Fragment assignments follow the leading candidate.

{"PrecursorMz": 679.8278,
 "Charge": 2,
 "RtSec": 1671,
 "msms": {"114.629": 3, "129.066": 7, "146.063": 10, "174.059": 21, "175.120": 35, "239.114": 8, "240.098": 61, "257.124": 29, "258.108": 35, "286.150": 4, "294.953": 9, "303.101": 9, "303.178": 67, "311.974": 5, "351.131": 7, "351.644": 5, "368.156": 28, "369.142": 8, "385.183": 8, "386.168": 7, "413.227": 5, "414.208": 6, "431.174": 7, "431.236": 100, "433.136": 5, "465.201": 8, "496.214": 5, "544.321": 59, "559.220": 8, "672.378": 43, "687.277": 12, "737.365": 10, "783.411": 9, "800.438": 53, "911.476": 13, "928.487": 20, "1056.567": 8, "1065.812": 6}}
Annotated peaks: 175.120 -> y1 +R, 303.178 -> y2 +Q, 431.236 -> y3 +Q, 544.321 -> y4 +L, 672.378 -> y5 +Q, 800.438 -> y6 +Q, 174.059 -> b1 +[+42.0106]-M, 303.101 -> b2 +E, 559.220 -> b4 +QQ, 687.277 -> b5 +Q, 286.150 -> y2-NH3, 413.227 -> y3-H2O, 414.208 -> y3-NH3, 783.411 -> y6-NH3, 911.476 -> y7-NH3, 146.063 -> a1, 240.098 -> internal EQ-H2O, 257.124 -> internal QQ, 258.108 -> internal EQ, 368.156 -> internal EQQ-H2O, 385.183 -> internal QQQ, 386.168 -> internal EQQ
Likeliest peptide: [+42.0106]-MEQQQQLQQR (confident, 99%)
Mods: acetylation on the N-terminus; Matched intensity: 84%; Backbone bonds with an ion: 8 of 9; Protein: Mitochondrial import receptor subunit TOM22 homolog (TOMM22, Q9NS69); Protein positions: 108-117; Protein's organism: Homo sapiens; Observed mass: 1357.641 Da; Residues the ladder does not order: none

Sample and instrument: Species of origin: Homo sapiens. Fragmentation by HCD.